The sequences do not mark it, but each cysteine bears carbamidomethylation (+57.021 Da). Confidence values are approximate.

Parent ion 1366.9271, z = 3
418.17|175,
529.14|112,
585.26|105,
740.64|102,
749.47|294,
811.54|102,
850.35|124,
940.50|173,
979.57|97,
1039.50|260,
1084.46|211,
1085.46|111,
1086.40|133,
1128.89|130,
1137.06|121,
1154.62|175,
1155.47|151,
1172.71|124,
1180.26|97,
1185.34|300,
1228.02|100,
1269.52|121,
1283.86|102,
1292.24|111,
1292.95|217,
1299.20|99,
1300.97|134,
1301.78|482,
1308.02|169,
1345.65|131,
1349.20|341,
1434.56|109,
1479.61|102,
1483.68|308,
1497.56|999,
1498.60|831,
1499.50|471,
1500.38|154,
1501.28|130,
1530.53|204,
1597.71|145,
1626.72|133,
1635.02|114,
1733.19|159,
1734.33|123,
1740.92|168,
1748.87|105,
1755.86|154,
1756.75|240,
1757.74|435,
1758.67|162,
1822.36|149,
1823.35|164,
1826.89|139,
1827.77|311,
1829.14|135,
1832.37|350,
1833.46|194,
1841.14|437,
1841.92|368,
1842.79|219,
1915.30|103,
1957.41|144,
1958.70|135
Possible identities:
  KVEVEPEEVDDVDNSAASDLTDN(+0.98)EPSQTSM(+15.99)TDSEPSSK [0.35]
  KVEVEPEEVDDVDNSAASDLTDNEPSQTSM(+15.99)TDSEPSSK as its M+1 isotope [0.30]
  KVEVEPEEVDDVDN(+0.98)SAASDLTDNEPSQTSM(+15.99)TDSEPSSK [0.15]
Precursor neutral mass: 4097.759 Da
What each peak is for the leading candidate: 418.17 -> y4, 585.26 -> b5, 749.47 -> y7 or y14^2+, 811.54 -> b7, 850.35 -> y8, 940.50 -> b8, 1039.50 -> b9, 1084.46 -> y10, 1085.46 -> y10 M+1, 1137.06 -> y21^2+, 1154.62 -> b10, 1155.47 -> b10 M+1, 1172.71 -> y22^2+, 1185.34 -> y11, 1228.02 -> b23-H2O^2+, 1269.52 -> b11, 1301.78 -> b24^2+, 1479.61 -> y14-H2O, 1483.68 -> b13, 1497.56 -> y14, 1498.60 -> y14 M+1, 1530.53 -> y29^2+, 1597.71 -> b14, 1626.72 -> y15, 1733.19 -> b32^2+, 1748.87 -> y33-H2O^2+, 1755.86 -> b16, 1757.74 -> y33^2+, 1822.36 -> y34^2+, 1826.89 -> b17, 1832.37 -> b34-H2O^2+, 1841.14 -> b34^2+

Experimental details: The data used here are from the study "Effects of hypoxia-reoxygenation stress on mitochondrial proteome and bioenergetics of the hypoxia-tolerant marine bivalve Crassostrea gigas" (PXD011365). Taxonomy: Magallana gigas. Recorded for this sample: material: gill mitochondria; extract: phosphoprotein-enriched mitochondrial proteins. Proteins were subjected to digestion with trypsin. Fragment m/z values are accurate only to about 0.5.